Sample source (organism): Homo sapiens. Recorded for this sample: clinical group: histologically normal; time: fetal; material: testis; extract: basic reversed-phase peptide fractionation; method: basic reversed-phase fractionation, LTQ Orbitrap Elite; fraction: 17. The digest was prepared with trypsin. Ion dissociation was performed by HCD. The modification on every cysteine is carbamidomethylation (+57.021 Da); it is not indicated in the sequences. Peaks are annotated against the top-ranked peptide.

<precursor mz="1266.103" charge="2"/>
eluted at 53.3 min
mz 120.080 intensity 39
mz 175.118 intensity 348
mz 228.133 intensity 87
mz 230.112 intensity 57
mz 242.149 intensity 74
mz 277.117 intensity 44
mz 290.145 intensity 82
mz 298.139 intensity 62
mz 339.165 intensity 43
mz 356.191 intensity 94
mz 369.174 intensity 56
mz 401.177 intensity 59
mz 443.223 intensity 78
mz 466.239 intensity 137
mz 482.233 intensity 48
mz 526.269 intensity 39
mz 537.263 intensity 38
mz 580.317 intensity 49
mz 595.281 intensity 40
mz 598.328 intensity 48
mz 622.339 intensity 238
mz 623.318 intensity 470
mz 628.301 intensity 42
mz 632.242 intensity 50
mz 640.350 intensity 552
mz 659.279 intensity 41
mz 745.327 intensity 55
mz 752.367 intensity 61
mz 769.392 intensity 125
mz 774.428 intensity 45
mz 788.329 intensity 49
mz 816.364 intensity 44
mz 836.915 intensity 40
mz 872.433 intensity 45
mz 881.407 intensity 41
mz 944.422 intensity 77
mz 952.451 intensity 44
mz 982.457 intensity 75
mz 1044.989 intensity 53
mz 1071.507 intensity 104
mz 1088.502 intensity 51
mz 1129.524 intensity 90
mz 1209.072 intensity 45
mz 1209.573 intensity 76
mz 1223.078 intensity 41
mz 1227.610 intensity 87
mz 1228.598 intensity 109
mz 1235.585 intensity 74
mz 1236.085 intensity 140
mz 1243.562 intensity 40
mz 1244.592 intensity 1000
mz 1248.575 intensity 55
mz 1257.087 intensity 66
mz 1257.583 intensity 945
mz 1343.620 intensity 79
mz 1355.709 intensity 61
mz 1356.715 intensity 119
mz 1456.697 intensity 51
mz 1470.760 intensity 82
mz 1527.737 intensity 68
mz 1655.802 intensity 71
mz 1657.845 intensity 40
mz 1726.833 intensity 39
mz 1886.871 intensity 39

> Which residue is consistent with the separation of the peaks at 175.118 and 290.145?
That is a gap of 115.027, so it matches aspartate (D) (residue mass 115.027).

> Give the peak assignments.
175.12  y1
290.15  y2
640.35  y5
769.39  y6
836.92  y15(2+)
872.43  y16(2+)
952.45  y17(2+)
1044.99  y19(2+)
1088.50  y20(2+)
1209.07  y22(2+)
228.13  b2
356.19  b3
443.22  b4
628.30  b6
788.33  b7
526.27  y4-NH3
622.34  y5-H2O
623.32  y5-NH3
752.37  y6-NH3
881.41  y7-NH3
982.46  y8-NH3
1129.52  y9-NH3
1227.61  y10-H2O
1228.60  y10-NH3
1343.62  y11-NH3
1456.70  y12-NH3
1527.74  y13-NH3
1655.80  y15-NH3
1726.83  y16-NH3
1886.87  y17-NH3
339.17  b3-NH3
482.23  b5-H2O
1257.09  parent-H2O(2+)
1257.58  parent-NH3(2+)
242.15  int(LQ)
401.18  int(QSGQ)
466.24  int(PPRD)
120.08  F immonium
1209.57  y22(2+) 13C

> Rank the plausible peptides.
[Carbamyl]-ALQSGQCAGAALDVFTEEPPRDR, firm, 99%

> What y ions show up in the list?
y1, y2, y5, y6, y15, y16, y17, y19, y20 and y22.

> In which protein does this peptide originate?
D-3-phosphoglycerate dehydrogenase (PHGDH, O43175), residues 248 to 270.